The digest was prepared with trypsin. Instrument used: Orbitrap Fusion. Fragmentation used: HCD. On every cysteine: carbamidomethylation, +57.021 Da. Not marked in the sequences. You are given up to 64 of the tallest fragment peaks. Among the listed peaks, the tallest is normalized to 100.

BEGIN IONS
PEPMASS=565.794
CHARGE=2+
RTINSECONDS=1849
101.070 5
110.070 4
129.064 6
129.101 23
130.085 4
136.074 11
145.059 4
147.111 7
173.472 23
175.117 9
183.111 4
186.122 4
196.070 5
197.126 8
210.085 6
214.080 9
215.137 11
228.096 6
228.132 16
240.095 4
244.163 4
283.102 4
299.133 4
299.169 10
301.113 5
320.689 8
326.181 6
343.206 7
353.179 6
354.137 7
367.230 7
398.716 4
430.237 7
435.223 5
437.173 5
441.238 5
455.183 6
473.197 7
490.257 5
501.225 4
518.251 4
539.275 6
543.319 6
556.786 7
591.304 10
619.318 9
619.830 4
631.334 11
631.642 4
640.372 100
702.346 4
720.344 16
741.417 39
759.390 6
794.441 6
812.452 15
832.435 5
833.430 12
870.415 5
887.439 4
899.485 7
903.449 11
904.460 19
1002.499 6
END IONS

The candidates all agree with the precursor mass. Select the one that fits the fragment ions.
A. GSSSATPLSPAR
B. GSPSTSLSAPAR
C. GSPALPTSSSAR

GSSSATPLSPAR, labeled A.

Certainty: 0.99
What each peak is:
145.059	b(2)+
175.117	y(1)+
214.080	b(3)-H2O+
301.113	b(4)-H2O+
320.689	y(6)++
326.181	y(3)-NH3+
343.206	y(3)+
430.237	y(4)+
441.238	y(9)-H2O++
473.197	b(6)-H2O+
543.319	y(5)+
556.786	parent-H2O++
640.372	y(6)+
741.417	y(7)+
794.441	y(8)-H2O+
812.452	y(8)+
899.485	y(9)+
Probable co-eluting peptide: LNALETSQQK [z=2] - y(1)+ 147.111, b(2)+ 228.132, b(3)+ 299.169, y(4)+ 490.257, y(5)+ 591.304, y(6)+ 720.344, y(7)+ 833.430, y(8)+ 904.460